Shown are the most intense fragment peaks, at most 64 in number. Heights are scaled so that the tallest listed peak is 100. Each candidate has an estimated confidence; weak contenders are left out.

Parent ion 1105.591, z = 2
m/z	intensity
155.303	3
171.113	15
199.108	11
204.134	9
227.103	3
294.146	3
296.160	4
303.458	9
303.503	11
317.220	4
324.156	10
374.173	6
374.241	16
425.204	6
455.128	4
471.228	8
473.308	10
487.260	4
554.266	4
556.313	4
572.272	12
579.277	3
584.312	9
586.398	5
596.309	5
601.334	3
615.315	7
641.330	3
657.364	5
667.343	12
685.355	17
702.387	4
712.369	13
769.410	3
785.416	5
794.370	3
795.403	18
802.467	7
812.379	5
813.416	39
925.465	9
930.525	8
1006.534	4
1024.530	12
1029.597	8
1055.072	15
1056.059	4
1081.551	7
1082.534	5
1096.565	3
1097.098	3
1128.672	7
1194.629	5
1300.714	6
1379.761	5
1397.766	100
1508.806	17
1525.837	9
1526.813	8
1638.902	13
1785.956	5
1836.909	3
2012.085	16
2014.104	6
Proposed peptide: TPPEFLQPGDVVQSEIVGLGK
Match probability: 99%
Close rivals: none
Elemental formula: C100H160N24O32; Calculated mass: 2209.1630 Da; Explained intensity: 81%; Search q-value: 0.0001; Organism: Drosophila melanogaster; Precursor neutral mass: 2209.167 Da; Residues the ladder does not order: G9-D10, S14-E15, G20-K21
Peak annotations: a2 = 171.113, b2 = 199.108, y2 = 204.134, int PE = 227.103, b3 = 296.160, y3 = 317.220, int PPE = 324.156, int PEF = 374.173, y4 = 374.241, b4 = 425.204, int PPEF = 471.228, y5 = 473.308, int PEFL = 487.260, b5-H2O = 554.266, y11-NH3++ = 556.313, b5 = 572.272, int PPEFL = 584.312, y6 = 586.398, int PGDVVQ = 596.309, int PEFLQ = 615.315, a6 = 657.364, b6-H2O = 667.343, b6 = 685.355, int PPEFLQ = 712.369, a7 = 785.416, b7-H2O = 795.403, y8 = 802.467, b7 = 813.416, y9 = 930.525, y19++ = 1006.534, y10 = 1029.597, y20++ = 1055.072, b10 = 1082.534, y11 = 1128.672, y13 = 1300.714, y14-H2O = 1379.761, y14 = 1397.766, y15-NH3 = 1508.806, y15 = 1525.837, y16 = 1638.902, y17 = 1785.956, y19 = 2012.085

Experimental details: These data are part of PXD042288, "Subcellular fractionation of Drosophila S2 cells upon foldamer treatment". Species: Drosophila melanogaster. The sample: material: cultured cells; medium: Schneider's Drosophila medium; time: 48 h. Proteins were proteolysed with trypsin. Peptides were fragmented with HCD and the spectra were recorded on Q Exactive HF.